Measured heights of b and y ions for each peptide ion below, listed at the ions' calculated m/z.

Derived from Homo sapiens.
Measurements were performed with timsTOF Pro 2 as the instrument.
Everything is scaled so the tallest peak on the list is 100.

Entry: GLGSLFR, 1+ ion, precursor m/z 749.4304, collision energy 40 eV
315.166 100 b4
428.250 80 b5
522.303 60 y4
575.319 78 b6
579.325 65 y5

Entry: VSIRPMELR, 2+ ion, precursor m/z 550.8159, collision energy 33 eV
288.203 100 y2
417.246 48 y3
548.286 11 y4
645.339 42 y5
801.440 13 y6
813.429 11 b7

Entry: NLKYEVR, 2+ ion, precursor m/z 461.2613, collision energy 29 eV
274.187 52 y2
519.293 12 b4
566.293 77 y4
694.388 100 y5
807.472 51 y6

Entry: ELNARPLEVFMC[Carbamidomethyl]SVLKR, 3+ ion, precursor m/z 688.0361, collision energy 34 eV
303.214 44 y2
381.718 86 y6(2+)
397.730 24 b7(2+)
416.298 75 y3
428.214 38 b4
447.238 100 y7(2+)
462.251 25 b8(2+)
511.785 76 b9(2+)
515.366 81 y4
520.773 38 y8(2+)
570.307 21 y9(2+)
584.315 9 b5
585.319 11 b10(2+)
602.398 100 y5
650.840 25 b11(2+)
681.368 34 b6
739.897 40 y12(2+)
762.429 72 y6
774.371 28 b13(2+)
853.466 36 y14(2+)
893.470 20 y7
910.487 37 y15(2+)
923.495 72 b8
967.029 25 y16(2+)
1022.563 57 b9
1040.538 23 y8
1139.606 23 y9
1169.631 32 b10
1300.672 10 b11

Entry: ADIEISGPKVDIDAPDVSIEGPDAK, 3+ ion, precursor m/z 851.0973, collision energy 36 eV
429.198 44 b4
430.230 27 y4
487.251 30 y5
542.282 7 b5
563.293 20 b11(2+)
564.283 92 y11(2+)
599.801 100 y12(2+)
616.294 57 y6
619.835 52 b12(2+)
629.314 36 b6
677.348 80 b13(2+)
712.867 30 b14(2+)
713.857 56 y14(2+)
729.378 7 y7
816.410 41 y8
911.483 41 b9
915.478 28 y9
961.989 39 y19(2+)
1005.505 53 y20(2+)
1010.552 27 b10
1030.505 24 y10
1062.047 35 y21(2+)
1125.579 7 b11
1126.568 14 y22(2+)
1127.558 41 y11
1183.110 27 y23(2+)
1198.595 16 y12
1238.663 30 b12
1313.622 23 y13
1353.690 20 b13
1424.727 24 b14
1426.706 8 y14

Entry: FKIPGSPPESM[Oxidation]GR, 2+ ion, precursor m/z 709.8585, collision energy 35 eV
276.171 100 b2
389.255 61 b3
466.208 26 y4
630.361 28 b6
692.303 38 y6
789.356 58 y7
1030.462 78 y10
1143.546 41 y11

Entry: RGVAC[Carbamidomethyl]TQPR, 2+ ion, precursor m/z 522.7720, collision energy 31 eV
272.172 9 y2
313.198 28 b3
384.235 62 b4
400.230 21 y3
501.278 40 y4
544.266 58 b5
645.314 48 b6
661.309 33 y5
732.346 81 y6
773.372 100 b7
831.414 67 y7
870.425 43 b8
888.436 74 y8

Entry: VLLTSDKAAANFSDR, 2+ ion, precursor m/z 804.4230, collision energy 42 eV
326.244 44 b3
427.292 81 b4
514.324 46 b5
524.246 18 y4
629.350 43 b6
638.289 46 y5
709.326 85 y6
780.363 100 y7
828.483 79 b8
851.401 79 y8
899.520 74 b9
979.496 57 y9
1094.522 31 y10
1181.555 53 y11
1282.602 16 y12
1395.686 16 y13

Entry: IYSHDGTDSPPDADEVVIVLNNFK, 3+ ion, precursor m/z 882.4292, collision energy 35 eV
473.790 16 y8(2+)
522.267 76 y4
537.230 100 b10(2+)
587.845 65 y10(2+)
635.351 77 y5
643.270 73 b12(2+)
678.789 12 b13(2+)
734.420 13 y6
736.302 42 b14(2+)
800.824 33 b15(2+)
835.443 45 y15(2+)
847.504 65 y7
850.358 48 b16(2+)
878.959 84 y16(2+)
889.369 37 b8
899.892 70 b17(2+)
946.572 24 y8
956.434 89 b18(2+)
976.401 92 b9
1005.968 12 b19(2+)
1045.641 12 y9
1285.533 13 b12
1289.710 33 y11
1572.827 16 y14

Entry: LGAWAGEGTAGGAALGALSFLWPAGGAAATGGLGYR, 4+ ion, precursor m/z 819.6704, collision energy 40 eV
499.266 100 b5
556.288 14 b6
565.309 19 y5
622.331 61 y6
702.855 44 y15(2+)
723.378 82 y7
794.416 28 y8
865.453 97 y9
1050.533 100 y12
1121.570 69 y13
1170.554 29 b14
1218.623 53 y14

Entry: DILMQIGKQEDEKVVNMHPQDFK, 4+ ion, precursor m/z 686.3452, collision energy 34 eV
294.181 66 y2
317.663 37 y5(2+)
342.202 16 b3
409.208 36 y3
450.255 74 b8(2+)
473.243 31 b4
508.735 63 y8(2+)
537.267 27 y4
558.269 51 y9(2+)
601.301 100 b5
607.803 33 y10(2+)
634.320 38 y5
636.319 27 b11(2+)
671.850 33 y11(2+)
714.385 7 b6
736.372 21 y12(2+)
771.378 32 y6
793.885 8 y13(2+)
858.406 8 y14(2+)
922.436 22 y15(2+)
986.483 70 y16(2+)
986.498 28 b17(2+)
1014.994 32 y17(2+)
1016.462 75 y8
1055.027 29 b18(2+)
1115.530 7 y9
1214.599 19 y10
1271.630 19 b11
1471.736 10 y12

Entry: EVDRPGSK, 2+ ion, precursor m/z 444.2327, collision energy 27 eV
291.166 76 y3
388.219 100 y4
500.246 38 b4
544.320 59 y5
659.347 89 y6
741.353 32 b7
758.416 77 y7

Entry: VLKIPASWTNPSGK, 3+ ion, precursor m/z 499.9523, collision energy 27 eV
341.255 5 b3
388.219 38 y4
454.339 30 b4
498.797 26 b9(2+)
502.262 20 y5
603.310 100 y6
604.345 12 b11(2+)
622.429 10 b6
709.461 5 b7
789.389 10 y7
876.421 22 y8
947.458 5 y9
1044.511 16 y10
1157.595 14 y11